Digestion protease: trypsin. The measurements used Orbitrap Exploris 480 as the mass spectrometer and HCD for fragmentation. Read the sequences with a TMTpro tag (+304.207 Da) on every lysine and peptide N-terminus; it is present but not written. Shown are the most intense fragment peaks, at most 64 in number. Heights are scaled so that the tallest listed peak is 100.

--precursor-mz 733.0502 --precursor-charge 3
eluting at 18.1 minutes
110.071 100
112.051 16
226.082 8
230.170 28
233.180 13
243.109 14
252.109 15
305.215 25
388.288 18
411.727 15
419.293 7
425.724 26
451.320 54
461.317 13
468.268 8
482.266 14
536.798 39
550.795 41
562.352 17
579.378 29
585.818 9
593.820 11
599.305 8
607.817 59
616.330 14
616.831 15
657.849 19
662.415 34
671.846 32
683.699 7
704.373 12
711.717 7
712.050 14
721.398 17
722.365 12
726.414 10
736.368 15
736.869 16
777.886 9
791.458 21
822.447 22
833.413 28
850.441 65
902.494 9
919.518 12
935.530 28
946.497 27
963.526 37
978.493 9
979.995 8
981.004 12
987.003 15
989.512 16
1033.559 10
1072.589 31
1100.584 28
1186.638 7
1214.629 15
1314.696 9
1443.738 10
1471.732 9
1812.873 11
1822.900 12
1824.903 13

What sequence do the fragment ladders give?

With m/z 733.0502 and charge 3+, the precursor has a neutral mass of 2196.129 Da.

With water plus a proton (19.018) as the starting point, the y ladder from the C-terminus reads:
y1 451.320: +432.302 = K(+304.21)
y2 579.378: +128.058 = Q
y3 726.414: +147.036 = M(+15.99)
MH+ exceeds the last y ion by 1470.72, corresponding to a stretch of undetermined residues

In the b series, reading runs from the N-terminus and begins at a proton (1.007):
b1 461.317: +460.310 = R with the terminal +304.21
b3 721.398: +260.081 = a gap that fits E + M (order open)
b4 850.441: +129.043 = E
b5 963.526: +113.085 = L/I
b6 1100.584: +137.058 = H
b7 1214.629: +114.045 = N
b9 1471.732: +257.103 = a gap that fits A + W, or E + Q (order open)
Interval from the last b ion to the full peptide (MH+ less H2O): 707.39 = a stretch of undetermined residues

These steps get as far as R[gap 260.081]ELHN[gap 257.103]M[Oxidation]QK, leaving the gaps open. Each L may be isoleucine.

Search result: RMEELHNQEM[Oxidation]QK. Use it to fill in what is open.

260.081 = ME (calculated 260.083)
257.103 = QE (calculated 257.101)
Total: 2196.128 Da calculated, 2196.129 Da from the precursor.

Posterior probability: 0.99
Peaks accounted for: {"immonium H": 110.071, "NQ internal": 243.109, "HN internal": 252.109, "whole tag": 305.215, "b4++": 425.724, "y1+": 451.320, "b1+": 461.317, "b5++": 482.266, "b6++": 550.795, "y2-NH3+": 562.352, "y2+": 579.378, "b7-NH3++": 599.305, "b7++": 607.817, "y3-CH4SO+": 662.415, "b8++": 671.846, "b3-NH3+": 704.373, "precursor-CH4SO+++": 711.717, "precursor-CH4SO+++ isotope": 712.050, "b3+": 721.398, "y3+": 726.414, "b9++": 736.368, "b9++ isotope": 736.869, "y4-CH4SO+": 791.458, "a4+": 822.447, "b4-NH3+": 833.413, "b4+": 850.441, "y5-CH4SO+": 919.518, "a5+": 935.530, "b5-NH3+": 946.497, "b5+": 963.526, "y6-CH4SO+": 1033.559, "a6+": 1072.589, "b6+": 1100.584, "a7+": 1186.638, "b7+": 1214.629, "a9+": 1443.738, "b9+": 1471.732}